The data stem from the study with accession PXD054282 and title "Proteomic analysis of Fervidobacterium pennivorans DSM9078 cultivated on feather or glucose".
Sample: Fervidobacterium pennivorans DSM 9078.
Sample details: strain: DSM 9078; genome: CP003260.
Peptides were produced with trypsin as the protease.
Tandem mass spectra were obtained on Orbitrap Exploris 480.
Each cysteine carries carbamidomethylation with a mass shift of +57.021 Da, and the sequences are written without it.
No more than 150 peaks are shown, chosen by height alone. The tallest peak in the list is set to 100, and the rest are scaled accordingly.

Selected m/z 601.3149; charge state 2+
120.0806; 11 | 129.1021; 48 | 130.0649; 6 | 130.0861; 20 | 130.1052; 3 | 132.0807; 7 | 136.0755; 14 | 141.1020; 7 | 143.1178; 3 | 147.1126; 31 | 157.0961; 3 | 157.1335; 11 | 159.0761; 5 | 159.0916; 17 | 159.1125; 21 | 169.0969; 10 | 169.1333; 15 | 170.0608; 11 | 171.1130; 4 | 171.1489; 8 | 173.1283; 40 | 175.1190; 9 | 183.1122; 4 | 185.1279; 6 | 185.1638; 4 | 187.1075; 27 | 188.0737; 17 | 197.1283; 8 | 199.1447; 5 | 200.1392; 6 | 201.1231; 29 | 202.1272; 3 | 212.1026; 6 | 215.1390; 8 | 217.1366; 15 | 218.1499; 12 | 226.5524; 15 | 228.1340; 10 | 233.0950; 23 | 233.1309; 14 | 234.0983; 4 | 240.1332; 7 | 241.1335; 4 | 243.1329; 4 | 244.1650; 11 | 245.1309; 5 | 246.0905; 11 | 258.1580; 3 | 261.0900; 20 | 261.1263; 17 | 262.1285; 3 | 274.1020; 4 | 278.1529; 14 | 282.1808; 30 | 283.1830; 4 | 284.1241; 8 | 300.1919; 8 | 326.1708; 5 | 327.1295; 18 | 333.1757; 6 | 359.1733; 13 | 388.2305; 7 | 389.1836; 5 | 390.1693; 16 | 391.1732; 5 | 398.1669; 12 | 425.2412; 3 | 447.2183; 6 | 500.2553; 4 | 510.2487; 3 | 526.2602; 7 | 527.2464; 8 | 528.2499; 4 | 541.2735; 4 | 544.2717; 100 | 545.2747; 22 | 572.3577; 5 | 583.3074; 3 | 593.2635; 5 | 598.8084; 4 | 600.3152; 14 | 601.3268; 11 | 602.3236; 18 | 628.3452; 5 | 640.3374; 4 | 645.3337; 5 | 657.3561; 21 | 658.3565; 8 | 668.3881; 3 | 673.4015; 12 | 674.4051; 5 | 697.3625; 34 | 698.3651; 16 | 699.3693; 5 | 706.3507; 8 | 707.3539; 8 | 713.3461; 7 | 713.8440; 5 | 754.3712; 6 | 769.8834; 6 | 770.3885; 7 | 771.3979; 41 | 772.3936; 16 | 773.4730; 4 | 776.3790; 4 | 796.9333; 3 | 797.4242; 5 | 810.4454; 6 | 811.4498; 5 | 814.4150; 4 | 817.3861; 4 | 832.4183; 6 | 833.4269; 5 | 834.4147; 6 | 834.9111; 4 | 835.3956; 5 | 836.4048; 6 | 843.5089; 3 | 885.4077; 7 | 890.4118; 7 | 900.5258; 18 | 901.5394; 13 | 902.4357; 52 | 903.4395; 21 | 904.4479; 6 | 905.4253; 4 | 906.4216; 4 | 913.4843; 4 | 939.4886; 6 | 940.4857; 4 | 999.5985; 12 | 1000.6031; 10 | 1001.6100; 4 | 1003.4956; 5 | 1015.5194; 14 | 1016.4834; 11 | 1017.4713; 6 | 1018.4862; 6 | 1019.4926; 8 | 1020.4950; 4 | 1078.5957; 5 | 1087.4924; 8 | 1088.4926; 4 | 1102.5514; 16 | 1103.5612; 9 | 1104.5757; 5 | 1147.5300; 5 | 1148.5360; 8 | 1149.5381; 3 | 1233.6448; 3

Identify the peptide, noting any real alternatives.
#1 VSIMNLPNDAK (prob. 99%)

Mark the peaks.
y5: 544.2717
y8: 902.4357
y1-H2O: 129.1021
y7: 771.3979
y1: 147.1126
b3-H2O: 282.1808
y2-NH3: 201.1231
b2: 187.1075
y5 13C: 545.2747
y8 13C: 903.4395
a2: 159.1125
y6: 657.3561
y1-NH3: 130.0861
int(PND): 327.1295
y10: 1102.5514
y9: 1015.5194
int(IMN): 359.1733
int(PNDA): 398.1669
y2: 218.1499
b2-H2O: 169.0969
y10 13C: 1103.5612
y6 13C: 658.3565
y5-NH3: 527.2464
b3: 300.1919
y8-NH3: 885.4077
y5-H2O: 526.2602
y3: 333.1757
y4: 447.2183
y8 13C2: 904.4479
y7-NH3: 754.3712
y2-H2O: 200.1392
b3-H2O 13C: 283.1830
y5-NH3 13C: 528.2499
y1-H2O 13C: 130.1052
y2-NH3 13C: 202.1272